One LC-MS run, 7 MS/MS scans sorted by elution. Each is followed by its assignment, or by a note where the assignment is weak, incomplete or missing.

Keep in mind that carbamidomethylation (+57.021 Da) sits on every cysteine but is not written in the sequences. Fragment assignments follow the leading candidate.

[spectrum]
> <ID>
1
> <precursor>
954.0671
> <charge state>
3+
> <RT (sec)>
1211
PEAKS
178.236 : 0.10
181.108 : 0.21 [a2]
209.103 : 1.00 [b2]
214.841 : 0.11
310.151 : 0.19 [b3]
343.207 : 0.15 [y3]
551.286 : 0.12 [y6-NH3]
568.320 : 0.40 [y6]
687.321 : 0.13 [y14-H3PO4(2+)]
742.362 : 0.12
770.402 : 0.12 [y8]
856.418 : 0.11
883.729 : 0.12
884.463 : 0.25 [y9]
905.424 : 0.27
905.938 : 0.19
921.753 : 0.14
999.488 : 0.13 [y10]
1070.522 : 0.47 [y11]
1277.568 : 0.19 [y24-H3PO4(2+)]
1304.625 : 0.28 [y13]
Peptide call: AHTESCSCSLQQS[+79.9663]PHADNTTPGAPAR [60%]; or AHTESCSCS[+79.9663]LQQSPHADNTTPGAPAR [10%]; or AHTESCS[+79.9663]CSLQQSPHADNTTPGAPAR [10%]; or AHTES[+79.9663]CSCSLQQSPHADNTTPGAPAR [10%]
The site of the modification is ambiguous.

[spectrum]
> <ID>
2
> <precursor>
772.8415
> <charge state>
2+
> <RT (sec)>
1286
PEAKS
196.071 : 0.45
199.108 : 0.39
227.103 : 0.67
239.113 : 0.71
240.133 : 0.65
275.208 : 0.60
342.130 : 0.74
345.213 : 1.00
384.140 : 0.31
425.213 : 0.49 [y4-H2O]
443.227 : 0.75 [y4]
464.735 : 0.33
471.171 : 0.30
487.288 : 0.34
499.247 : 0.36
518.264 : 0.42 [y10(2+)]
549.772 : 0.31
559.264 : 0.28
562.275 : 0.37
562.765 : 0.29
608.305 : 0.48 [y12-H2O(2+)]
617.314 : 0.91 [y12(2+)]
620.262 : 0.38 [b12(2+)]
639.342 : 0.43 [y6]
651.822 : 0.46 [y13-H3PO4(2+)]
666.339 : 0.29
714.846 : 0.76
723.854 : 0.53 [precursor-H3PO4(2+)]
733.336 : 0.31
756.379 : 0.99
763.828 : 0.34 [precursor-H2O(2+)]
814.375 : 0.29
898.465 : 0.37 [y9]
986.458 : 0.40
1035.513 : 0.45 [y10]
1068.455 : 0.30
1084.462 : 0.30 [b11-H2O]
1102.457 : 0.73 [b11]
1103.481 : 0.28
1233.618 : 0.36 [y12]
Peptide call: GSS[+79.9663]PTHSATPVHTSV [95%]

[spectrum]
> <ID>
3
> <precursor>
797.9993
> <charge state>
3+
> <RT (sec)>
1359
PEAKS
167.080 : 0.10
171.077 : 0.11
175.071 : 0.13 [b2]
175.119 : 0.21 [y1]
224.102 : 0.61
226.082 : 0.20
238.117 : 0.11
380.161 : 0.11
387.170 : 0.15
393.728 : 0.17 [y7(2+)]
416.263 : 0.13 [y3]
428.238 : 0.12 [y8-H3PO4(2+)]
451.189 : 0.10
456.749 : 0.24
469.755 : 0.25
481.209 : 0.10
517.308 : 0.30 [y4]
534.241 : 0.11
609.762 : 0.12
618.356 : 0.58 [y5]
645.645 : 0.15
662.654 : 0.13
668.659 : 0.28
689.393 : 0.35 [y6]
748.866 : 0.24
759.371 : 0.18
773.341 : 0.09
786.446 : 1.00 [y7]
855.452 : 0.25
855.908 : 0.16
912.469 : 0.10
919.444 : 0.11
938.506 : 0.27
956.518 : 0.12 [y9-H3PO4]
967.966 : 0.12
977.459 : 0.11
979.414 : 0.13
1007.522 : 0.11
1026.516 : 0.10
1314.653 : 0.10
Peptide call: SSS[+79.9663]PGAGGGHSTSTSTS[+79.9663]PATTLQR [50%]; or SSSPGAGGGHSTS[+79.9663]TSTS[+79.9663]PATTLQR [10%]; or SSSPGAGGGHS[+79.9663]TSTSTS[+79.9663]PATTLQR [10%]; or SSSPGAGGGHST[+79.9663]STSTS[+79.9663]PATTLQR [5%]; or other [25%]
The site of the modification is ambiguous.

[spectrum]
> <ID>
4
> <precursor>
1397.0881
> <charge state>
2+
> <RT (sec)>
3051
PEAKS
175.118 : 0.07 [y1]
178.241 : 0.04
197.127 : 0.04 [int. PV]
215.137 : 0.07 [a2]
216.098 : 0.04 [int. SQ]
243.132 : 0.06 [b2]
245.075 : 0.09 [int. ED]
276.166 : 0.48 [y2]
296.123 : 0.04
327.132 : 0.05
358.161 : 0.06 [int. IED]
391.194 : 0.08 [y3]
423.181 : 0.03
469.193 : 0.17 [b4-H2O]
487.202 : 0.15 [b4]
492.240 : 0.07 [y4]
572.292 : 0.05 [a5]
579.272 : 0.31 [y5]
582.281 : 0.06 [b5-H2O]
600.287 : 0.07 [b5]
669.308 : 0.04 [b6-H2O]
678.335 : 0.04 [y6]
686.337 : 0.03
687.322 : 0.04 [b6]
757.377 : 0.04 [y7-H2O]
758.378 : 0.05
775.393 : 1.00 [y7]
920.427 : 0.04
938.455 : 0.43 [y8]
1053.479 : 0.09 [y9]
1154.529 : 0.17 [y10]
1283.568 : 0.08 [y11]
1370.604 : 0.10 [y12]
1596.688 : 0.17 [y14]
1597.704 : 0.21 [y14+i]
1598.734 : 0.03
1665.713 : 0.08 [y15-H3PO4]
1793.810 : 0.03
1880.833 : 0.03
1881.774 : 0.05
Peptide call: EIEDLSQSQS[+79.9663]PESETDYPVSTDTR [90%]; or EIEDLSQS[+79.9663]QSPESETDYPVSTDTR [5%]
The site of the modification is ambiguous.

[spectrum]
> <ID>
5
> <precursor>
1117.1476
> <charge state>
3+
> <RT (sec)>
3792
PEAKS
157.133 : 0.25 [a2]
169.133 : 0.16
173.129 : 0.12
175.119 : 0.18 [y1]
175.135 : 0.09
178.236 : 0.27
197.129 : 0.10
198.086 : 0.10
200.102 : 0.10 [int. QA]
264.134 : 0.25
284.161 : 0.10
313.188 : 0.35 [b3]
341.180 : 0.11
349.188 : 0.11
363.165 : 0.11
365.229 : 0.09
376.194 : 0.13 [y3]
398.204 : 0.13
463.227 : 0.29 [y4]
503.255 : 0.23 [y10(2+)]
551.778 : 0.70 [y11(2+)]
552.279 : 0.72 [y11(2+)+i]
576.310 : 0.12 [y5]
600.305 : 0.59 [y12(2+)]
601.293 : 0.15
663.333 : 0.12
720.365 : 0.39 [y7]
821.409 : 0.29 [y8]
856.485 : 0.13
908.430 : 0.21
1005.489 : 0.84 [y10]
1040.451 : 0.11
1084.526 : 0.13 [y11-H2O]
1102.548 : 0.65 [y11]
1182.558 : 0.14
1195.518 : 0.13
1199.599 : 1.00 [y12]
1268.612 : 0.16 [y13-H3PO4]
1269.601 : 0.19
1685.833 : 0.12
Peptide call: AIQAGCS[+79.9663]QEEDSVSLQSLS[+79.9663]PPPSTGSLSNSR [25%]; or AIQAGCSQEEDSVSLQS[+79.9663]LS[+79.9663]PPPSTGSLSNSR [15%]; or AIQAGCSQEEDS[+79.9663]VSLQSLS[+79.9663]PPPSTGSLSNSR [15%]; or AIQAGCSQEEDSVS[+79.9663]LQSLS[+79.9663]PPPSTGSLSNSR [15%]; or other [30%]
The site of the modification is ambiguous.

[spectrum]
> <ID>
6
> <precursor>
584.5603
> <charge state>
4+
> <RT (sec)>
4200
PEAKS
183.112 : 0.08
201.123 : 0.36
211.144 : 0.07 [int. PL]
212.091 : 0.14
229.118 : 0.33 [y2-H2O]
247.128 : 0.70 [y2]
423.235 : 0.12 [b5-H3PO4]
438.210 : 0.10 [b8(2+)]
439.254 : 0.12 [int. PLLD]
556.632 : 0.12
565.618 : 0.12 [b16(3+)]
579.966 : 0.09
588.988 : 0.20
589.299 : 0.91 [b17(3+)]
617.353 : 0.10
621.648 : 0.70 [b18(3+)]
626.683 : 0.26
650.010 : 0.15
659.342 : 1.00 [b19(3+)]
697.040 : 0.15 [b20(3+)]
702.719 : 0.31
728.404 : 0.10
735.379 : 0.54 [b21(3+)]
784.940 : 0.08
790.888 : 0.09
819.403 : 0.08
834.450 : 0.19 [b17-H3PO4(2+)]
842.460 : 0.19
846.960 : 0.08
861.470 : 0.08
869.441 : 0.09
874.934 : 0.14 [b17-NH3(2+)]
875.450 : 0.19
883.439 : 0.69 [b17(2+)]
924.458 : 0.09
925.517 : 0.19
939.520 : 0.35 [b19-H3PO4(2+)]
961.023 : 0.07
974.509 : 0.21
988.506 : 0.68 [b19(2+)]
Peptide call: KGPAS[+79.9663]PTRPAAPRPTEAPLLDL [85%]; or other [15%]

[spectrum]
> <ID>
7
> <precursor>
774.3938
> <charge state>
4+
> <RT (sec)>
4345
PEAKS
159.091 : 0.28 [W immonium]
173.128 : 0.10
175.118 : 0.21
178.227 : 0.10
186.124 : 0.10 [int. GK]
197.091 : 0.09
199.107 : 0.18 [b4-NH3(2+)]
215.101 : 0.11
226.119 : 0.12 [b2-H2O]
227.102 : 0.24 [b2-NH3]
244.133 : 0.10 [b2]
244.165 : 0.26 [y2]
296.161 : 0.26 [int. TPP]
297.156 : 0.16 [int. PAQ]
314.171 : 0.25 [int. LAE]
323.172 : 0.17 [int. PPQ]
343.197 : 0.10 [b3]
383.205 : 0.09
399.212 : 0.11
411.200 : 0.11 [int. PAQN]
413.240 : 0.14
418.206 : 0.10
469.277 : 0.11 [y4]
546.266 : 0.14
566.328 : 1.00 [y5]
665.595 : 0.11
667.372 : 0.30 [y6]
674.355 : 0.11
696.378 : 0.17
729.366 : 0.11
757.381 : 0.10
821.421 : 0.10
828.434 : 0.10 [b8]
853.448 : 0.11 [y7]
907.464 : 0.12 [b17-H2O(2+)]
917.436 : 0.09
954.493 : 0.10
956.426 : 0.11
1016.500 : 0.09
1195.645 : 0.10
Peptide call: DKVATLAEGKEWSLESSPAQNWTPPQPK [90%]

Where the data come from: Organism(s): Mus musculus. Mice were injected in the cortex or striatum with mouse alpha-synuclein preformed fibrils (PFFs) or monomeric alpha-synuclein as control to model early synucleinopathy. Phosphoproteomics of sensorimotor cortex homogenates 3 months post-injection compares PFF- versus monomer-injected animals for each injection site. Experimental condition: strain: C57; material: sensorimotor cortex homogenate; treatment: alpha-synuclein preformed fibrils; time: 3 months post-injection; extract: phosphopeptide enrichment (PolyMAC). Cleaved with trypsin. Instrument: Orbitrap Fusion Lumos, HCD.